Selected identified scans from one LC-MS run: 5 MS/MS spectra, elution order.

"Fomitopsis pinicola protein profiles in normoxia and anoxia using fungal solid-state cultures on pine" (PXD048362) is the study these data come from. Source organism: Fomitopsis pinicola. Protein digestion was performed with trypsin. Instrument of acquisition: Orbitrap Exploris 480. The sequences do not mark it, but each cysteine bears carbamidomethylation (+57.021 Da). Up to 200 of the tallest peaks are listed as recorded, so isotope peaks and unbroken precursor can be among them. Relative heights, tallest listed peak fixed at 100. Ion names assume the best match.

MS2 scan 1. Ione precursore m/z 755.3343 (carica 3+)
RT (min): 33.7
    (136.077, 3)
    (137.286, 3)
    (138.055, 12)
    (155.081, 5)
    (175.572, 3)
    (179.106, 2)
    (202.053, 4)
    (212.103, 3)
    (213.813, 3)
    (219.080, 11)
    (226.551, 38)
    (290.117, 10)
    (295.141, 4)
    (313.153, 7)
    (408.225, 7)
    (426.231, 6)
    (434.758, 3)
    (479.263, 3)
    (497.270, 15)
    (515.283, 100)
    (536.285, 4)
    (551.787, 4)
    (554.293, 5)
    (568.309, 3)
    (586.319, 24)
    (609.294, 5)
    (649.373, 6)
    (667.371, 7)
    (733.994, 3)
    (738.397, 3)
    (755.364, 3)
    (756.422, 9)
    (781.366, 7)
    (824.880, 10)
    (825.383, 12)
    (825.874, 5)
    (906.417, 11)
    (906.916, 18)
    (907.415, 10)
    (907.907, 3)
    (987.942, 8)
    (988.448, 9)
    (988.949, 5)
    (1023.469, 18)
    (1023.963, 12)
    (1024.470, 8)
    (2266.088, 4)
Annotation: {"551.787": "y9²⁺", "609.294": "y10²⁺", "781.366": "y14²⁺", "824.880": "y15²⁺", "906.417": "y16²⁺", "987.942": "y17²⁺", "1023.469": "y18²⁺", "219.080": "b2", "290.117": "b3", "155.081": "b2-CH4SO", "136.077": "imm Y", "825.383": "y15²⁺+i", "906.916": "y16²⁺+i", "907.415": "y16²⁺+2i", "988.448": "y17²⁺+i", "988.949": "y17²⁺+2i", "1023.963": "y18²⁺+i", "1024.470": "y18²⁺+2i"}
Proposed peptides:
* AM[+15.9949]AYYSSAADDEITNRENAR (good, 90%)
Calculated mass: 2262.9811 Da

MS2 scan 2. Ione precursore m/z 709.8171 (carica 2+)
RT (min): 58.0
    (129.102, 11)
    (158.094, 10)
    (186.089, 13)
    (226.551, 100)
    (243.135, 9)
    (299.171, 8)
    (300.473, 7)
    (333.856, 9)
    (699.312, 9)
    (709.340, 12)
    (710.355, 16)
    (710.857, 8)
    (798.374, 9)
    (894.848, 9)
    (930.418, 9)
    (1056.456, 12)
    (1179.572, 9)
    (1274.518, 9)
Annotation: {"699.312": "y5", "186.089": "b2", "299.171": "b3", "798.374": "y6-CH4SO", "158.094": "a2"}
Proposed peptides:
* NALEEYVYDM[+15.9949]R (good, 90%)
Calculated mass: 1417.6184 Da

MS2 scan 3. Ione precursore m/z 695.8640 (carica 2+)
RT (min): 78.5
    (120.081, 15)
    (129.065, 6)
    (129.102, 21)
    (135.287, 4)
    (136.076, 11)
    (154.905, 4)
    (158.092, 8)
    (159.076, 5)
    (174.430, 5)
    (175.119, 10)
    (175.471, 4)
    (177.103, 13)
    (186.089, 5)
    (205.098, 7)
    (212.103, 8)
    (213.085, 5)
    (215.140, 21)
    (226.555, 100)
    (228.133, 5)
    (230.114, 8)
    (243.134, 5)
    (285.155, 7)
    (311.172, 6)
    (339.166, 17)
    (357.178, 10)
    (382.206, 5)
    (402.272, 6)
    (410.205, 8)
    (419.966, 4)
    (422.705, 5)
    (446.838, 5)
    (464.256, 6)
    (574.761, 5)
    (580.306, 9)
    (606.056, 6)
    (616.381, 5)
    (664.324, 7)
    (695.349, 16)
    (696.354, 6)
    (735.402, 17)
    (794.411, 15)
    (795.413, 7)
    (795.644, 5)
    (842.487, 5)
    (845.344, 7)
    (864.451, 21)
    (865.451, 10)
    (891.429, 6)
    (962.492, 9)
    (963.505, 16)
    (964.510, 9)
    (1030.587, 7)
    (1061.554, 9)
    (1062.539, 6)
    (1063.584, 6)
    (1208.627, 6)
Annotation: {"402.272": "y4", "735.402": "y7", "864.451": "y8", "963.505": "y9", "243.134": "b2", "357.178": "b3", "129.102": "y1-H2O", "339.166": "b3-H2O", "410.205": "b4-H2O", "215.140": "a2", "285.155": "int(NAV)", "120.081": "imm F", "865.451": "y8+i", "964.510": "y9+i"}
Proposed peptides:
* ELNAVEGFEAALK (firm, 99%)
Calculated mass: 1389.7140 Da
Looks chimeric with: GATVVANIWAMTR (2+, m/z 695.37): b2 129.065, y1 175.119, b3 230.114, y5 664.324, y8 962.492, y9 1061.554

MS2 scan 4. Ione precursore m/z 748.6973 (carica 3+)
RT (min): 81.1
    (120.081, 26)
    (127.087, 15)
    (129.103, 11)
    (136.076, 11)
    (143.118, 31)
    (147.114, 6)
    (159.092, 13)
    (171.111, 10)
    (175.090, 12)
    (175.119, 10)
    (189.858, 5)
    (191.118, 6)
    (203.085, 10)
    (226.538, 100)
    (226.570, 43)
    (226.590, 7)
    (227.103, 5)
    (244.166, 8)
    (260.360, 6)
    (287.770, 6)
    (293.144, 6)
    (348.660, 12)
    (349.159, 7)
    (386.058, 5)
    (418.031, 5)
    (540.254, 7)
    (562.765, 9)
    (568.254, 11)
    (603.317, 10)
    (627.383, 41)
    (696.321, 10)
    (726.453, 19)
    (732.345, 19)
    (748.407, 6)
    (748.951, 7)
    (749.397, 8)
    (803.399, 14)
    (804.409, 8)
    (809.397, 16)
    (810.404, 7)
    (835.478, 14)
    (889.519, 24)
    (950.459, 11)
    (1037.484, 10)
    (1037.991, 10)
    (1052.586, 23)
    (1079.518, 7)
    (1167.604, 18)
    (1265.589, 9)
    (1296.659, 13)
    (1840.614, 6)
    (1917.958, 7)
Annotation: {"147.114": "y1", "244.166": "y2", "603.317": "y6", "732.345": "y7", "803.399": "y8", "950.459": "y9", "1079.518": "y10", "540.254": "y10²⁺", "1265.589": "y11", "1037.484": "y18²⁺", "171.111": "b2", "129.103": "y1-H2O", "143.118": "a2", "568.254": "int(PEGFH)", "120.081": "imm F", "159.092": "imm W", "804.409": "y8+i", "1037.991": "y18²⁺+i"}
Proposed peptides:
* AVPEGFHQIWEFAESANSPK (good, 90%)
Calculated mass: 2243.0647 Da

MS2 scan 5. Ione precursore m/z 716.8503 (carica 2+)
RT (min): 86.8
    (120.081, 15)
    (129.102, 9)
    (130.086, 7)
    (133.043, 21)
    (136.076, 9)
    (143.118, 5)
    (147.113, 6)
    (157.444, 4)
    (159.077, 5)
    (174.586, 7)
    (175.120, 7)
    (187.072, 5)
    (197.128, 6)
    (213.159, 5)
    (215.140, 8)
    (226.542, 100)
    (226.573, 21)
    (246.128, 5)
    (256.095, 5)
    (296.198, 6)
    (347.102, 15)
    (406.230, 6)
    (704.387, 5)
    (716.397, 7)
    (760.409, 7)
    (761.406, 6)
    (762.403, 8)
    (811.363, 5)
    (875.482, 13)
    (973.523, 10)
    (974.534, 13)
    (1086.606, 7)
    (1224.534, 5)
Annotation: {"147.113": "y1", "760.409": "y6", "973.523": "y8", "1086.606": "y9", "187.072": "b2", "347.102": "b3", "129.102": "y1-H2O", "130.086": "y1-NH3", "159.077": "a2", "120.081": "imm F", "133.043": "imm C(cam)", "136.076": "imm Y", "761.406": "y6+i"}
Proposed peptides:
* DACINVGFFYVK (good, 90%)
Calculated mass: 1431.6857 Da